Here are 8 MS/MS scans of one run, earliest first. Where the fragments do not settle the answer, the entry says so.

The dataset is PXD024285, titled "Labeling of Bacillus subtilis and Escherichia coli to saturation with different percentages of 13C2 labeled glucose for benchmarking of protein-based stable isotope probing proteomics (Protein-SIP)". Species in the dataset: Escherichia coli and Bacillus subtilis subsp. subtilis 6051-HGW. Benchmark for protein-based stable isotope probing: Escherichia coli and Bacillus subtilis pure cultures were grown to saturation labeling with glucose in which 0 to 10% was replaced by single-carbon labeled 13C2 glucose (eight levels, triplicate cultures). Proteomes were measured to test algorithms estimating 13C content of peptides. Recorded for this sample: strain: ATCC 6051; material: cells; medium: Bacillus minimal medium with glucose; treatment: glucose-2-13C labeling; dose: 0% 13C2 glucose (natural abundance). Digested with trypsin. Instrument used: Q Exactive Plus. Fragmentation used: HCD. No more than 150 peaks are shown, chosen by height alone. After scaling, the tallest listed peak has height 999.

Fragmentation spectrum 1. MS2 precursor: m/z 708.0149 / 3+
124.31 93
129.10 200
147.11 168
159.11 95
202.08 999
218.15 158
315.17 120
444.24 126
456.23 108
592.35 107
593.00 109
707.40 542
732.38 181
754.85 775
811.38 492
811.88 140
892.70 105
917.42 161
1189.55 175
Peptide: SNLSVLPIDEHTEENPEAK, probability 0.90
Intensity explained: 69%
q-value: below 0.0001
Protein match: Trifunctional nucleotide phosphoesterase protein YfkN (yfkN, O34313)
Taxon: Bacillus subtilis
Order taken from the database: S1-N2, S4-V5, P7-H11, T12-N15, P16-E17
Peak identities: 129.10 y1-H2O, 147.11 y1, 202.08 b2, 218.15 y2, 315.17 b3, 444.24 y4, 754.85 y13 2+, 811.38 y14 2+, 811.88 y14 2+ isotope, 917.42 y8

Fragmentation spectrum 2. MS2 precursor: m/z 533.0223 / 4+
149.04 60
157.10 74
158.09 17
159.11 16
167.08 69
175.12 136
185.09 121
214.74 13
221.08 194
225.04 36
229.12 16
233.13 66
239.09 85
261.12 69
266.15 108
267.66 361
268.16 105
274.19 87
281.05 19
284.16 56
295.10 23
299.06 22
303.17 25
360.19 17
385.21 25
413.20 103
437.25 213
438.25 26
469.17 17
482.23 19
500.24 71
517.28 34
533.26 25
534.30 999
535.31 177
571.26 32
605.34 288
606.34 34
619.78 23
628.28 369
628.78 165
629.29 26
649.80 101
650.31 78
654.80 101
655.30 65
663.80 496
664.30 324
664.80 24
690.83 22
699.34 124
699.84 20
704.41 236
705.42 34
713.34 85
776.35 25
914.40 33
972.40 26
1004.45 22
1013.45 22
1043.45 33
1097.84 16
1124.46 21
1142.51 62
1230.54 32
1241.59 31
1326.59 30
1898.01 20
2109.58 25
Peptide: PSVESFELDHNAVVAPYVR, probability 0.99
Intensity explained: 63%
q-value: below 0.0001
Protein match: S-ribosylhomocysteine lyase (luxS, O34667)
Taxon: Bacillus subtilis
Order taken from the database: P1-S2, F6-E7, L8-D9
Peak identities: 157.10 a2, 158.09 y1-NH3, 167.08 b2-H2O, 175.12 y1, 185.09 b2, 229.12 int(VE), 233.13 int(PY-CO), 261.12 int(PY), 266.15 b3-H2O, 267.66 y4 2+, 268.16 y4 2+ isotope, 274.19 y2, 284.16 b3, 303.17 y5 2+, 360.19 int(PYV), 385.21 a4, 413.20 b4, 437.25 y3, 438.25 y3 isotope, 482.23 b5-H2O, 500.24 b5, 517.28 y4-NH3, 571.26 b10 2+, 605.34 y5, 606.34 y5 isotope, 628.28 b11 2+, 628.78 b11 2+ isotope, 629.29 b11 2+ 2nd isotope, 654.80 b12-H2O 2+, 655.30 b12-H2O 2+ isotope, 663.80 b12 2+, 664.30 b12 2+ isotope, 664.80 b12 2+ 2nd isotope, 704.41 y6, 713.34 b13 2+, 776.35 b7, 1004.45 b9, 1326.59 b12

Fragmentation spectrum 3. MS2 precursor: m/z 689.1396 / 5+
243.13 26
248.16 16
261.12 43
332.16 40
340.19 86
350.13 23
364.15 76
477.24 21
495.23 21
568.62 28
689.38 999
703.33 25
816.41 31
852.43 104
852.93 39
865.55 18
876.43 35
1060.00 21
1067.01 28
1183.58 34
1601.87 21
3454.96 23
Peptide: AYELPELPYAYDALEPHIDKETM[Oxidation]TIHHTK, probability 0.90
Intensity explained: 33%
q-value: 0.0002
Protein match: Superoxide dismutase [Mn] (sodA, P54375)
Taxon: Bacillus subtilis
Order taken from the database: A1-E3, P5-E6, P8-Y9, A10-E15, P16-H27, T28-K29
Peak identities: 243.13 int(EL), 248.16 y2, 261.12 int(PY), 340.19 int(ELP), 350.13 int(AYD), 364.15 b3, 477.24 b4, 495.23 int(PYAY), 568.62 y14 3+, 703.33 b6, 816.41 b7, 852.43 y14 2+, 852.93 y14 2+ isotope, 1183.58 y20 2+

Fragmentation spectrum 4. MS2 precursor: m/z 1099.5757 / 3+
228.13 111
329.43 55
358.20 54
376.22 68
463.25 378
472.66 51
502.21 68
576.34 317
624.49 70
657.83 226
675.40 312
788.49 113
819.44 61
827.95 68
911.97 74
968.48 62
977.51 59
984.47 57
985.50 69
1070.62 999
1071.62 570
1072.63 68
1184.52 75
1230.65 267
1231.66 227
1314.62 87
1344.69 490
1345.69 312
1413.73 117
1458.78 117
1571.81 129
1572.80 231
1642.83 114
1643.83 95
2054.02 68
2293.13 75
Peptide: QVTDKVTEEGNLVQLANLNC[Carbamidomethyl]PGQIVISGTAK, probability 0.90
Intensity explained: 83%
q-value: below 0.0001
Protein match: Malonyl CoA-acyl carrier protein transacylase (fabD, P71019)
Taxon: Bacillus subtilis
Order taken from the database: Q1-V2, T3-L12, Q14-L15, N17-L18, P21-Q23, G28-K31
Peak identities: 228.13 b2, 358.20 y4-H2O, 376.22 y4, 463.25 y5, 502.21 int(NLNC[Carbamidomethyl]), 576.34 y6, 657.83 b12 2+, 675.40 y7, 788.49 y8, 827.95 b15 2+, 911.97 b17-NH3 2+, 1070.62 y11, 1071.62 y11 isotope, 1072.63 y11 2nd isotope, 1184.52 b11-NH3, 1230.65 y12, 1231.66 y12 isotope, 1344.69 y13, 1345.69 y13 isotope, 1413.73 b13, 1571.81 y15, 1642.83 y16, 1643.83 y16 isotope

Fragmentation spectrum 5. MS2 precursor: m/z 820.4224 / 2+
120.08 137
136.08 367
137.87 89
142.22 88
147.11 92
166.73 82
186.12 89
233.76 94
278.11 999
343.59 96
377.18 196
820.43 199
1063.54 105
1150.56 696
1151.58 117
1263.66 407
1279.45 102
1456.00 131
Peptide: YNVLSINTC[Carbamidomethyl]LLSDK, probability 0.90
Intensity explained: 70%
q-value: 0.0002
Protein match: Uncharacterized metallophosphoesterase-like protein YydB (yydB, Q45600)
Taxon: Bacillus subtilis
Order taken from the database: Y1-N2, I6-D13
Peak identities: 136.08 Y immonium, 147.11 y1, 278.11 b2, 377.18 b3, 1063.54 y9, 1150.56 y10, 1263.66 y11

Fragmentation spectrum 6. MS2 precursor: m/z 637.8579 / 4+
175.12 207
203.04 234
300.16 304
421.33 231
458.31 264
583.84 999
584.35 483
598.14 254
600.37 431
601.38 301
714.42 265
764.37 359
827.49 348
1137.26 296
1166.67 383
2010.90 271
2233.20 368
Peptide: ADIFSAHLLVLSDPELLNPVKEK, probability 0.60
Peak identities: 300.16 b3, 583.84 y10 2+, 584.35 y10 2+ isotope, 600.37 y5, 601.38 y5 isotope, 714.42 y6, 827.49 y7, 1166.67 y10

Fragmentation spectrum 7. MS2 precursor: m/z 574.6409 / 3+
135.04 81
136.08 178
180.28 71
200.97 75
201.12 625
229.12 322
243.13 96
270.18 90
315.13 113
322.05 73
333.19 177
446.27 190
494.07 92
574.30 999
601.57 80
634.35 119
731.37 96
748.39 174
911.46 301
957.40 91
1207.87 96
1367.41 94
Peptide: DLEAVVAIYNSTIASR, probability 0.90
Intensity explained: 56%
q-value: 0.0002
Protein match: Putative phosphinothricin acetyltransferase YwnH (ywnH, P71043)
Taxon: Bacillus subtilis
Order taken from the database: D1-L2, E3-I8, S11-T12, A14-R16
Peak identities: 136.08 Y immonium, 201.12 a2, 229.12 b2, 243.13 int(LE), 270.18 int(AVV), 333.19 y3, 446.27 y4, 634.35 y6, 731.37 y7-NH3, 748.39 y7, 911.46 y8

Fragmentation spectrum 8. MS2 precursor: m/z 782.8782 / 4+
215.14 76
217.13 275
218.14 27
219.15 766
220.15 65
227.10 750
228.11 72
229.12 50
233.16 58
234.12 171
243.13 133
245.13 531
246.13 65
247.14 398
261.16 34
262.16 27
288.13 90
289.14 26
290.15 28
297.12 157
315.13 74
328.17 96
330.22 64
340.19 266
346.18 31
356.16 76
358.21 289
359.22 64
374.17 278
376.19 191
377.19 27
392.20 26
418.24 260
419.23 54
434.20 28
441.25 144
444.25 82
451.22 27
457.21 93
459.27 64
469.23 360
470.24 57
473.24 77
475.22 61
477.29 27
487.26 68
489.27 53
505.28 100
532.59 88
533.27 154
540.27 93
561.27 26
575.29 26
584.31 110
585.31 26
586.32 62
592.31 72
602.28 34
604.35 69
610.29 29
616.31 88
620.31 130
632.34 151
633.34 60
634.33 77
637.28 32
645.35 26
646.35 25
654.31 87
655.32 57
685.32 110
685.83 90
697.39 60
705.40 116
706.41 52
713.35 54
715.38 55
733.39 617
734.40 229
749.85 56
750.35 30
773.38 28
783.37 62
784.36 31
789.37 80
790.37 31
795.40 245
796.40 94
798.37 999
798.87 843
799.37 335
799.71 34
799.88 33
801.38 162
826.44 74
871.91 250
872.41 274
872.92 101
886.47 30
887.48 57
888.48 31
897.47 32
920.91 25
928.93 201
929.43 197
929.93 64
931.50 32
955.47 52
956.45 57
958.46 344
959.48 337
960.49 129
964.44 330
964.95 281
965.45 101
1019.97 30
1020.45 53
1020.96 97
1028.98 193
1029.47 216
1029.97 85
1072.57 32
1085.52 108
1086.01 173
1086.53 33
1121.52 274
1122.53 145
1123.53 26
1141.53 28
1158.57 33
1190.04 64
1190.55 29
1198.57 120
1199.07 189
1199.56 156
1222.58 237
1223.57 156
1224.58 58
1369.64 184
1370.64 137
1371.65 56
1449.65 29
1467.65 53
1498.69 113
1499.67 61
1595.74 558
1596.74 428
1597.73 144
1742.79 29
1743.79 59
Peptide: FVEPFLPELEANFPEFTYYYVDRDK, probability 0.99
Intensity explained: 82%
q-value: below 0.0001
Protein match: Thioredoxin-like protein YtpP (ytpP, O34357)
Taxon: Bacillus subtilis
Order taken from the database: F1-V2, P7-E8, R23-K25
Peak identities: 215.14 int(EL-CO), 217.13 int(PF-CO), 218.14 int(PF-CO) isotope, 219.15 a2, 220.15 a2 isotope, 227.10 int(EP), 228.11 int(EP) isotope, 229.12 int(VE), 233.16 int(FL-CO), 243.13 int(EL), 245.13 int(PF), 246.13 int(PF) isotope, 247.14 b2, 261.16 int(FL), 297.12 int(EAN-H2O), 315.13 int(EAN), 340.19 int(LPE), 356.16 int(EPF-H2O), 358.21 int(PFL), 359.22 int(PFL) isotope, 374.17 int(EPF), 376.19 b3, 377.19 b3 isotope, 418.24 y3, 469.23 int(PELE), 470.24 int(PELE) isotope, 473.24 b4, 487.26 int(EPFL), 532.59 y12 3+, 533.27 y4, 540.27 int(PELEA), 561.27 y8 2+, 584.31 int(PFLPE), 585.31 int(PFLPE) isotope, 592.31 a5, 620.31 b5, 632.34 y5, 633.34 y5 isotope, 654.31 int(PELEAN), 655.32 int(PELEAN) isotope, 685.32 y10 2+, 697.39 int(PFLPEL), 705.40 a6, 706.41 a6 isotope, 715.38 b6-H2O, 733.39 b6, 734.40 b6 isotope, 749.85 y11 2+, 750.35 y11 2+ isotope, 789.37 y12-H2O 2+, 795.40 y6, 796.40 y6 isotope, 798.37 y12 2+, 798.87 y12 2+ isotope, 799.37 y12 2+ 2nd isotope, 799.88 y12 2+ 3rd isotope, 871.91 y13 2+, 872.41 y13 2+ isotope, 928.93 y14 2+, 929.43 y14 2+ isotope, 929.93 y14 2+ 2nd isotope, 958.46 y7, 959.48 b8, 960.49 b8 isotope, 964.44 y15 2+, 964.95 y15 2+ isotope, 965.45 y15 2+ 2nd isotope, 1019.97 y16-H2O 2+, 1020.45 y16-NH3 2+, 1020.96 y16-NH3 2+ isotope, 1028.98 y16 2+, 1072.57 b9, 1085.52 y17 2+, 1086.01 y17 2+ isotope, 1121.52 y8, 1122.53 y8 isotope, 1123.53 y8 2nd isotope, 1141.53 y18-NH3 2+, 1190.04 y19-NH3 2+, 1190.55 y19-NH3 2+ isotope, 1198.57 y19 2+, 1199.07 y19 2+ isotope, 1222.58 y9, 1369.64 y10, 1370.64 y10 isotope, 1371.65 y10 2nd isotope, 1498.69 y11, 1595.74 y12, 1596.74 y12 isotope, 1597.73 y12 2nd isotope, 1742.79 y13, 1743.79 y13 isotope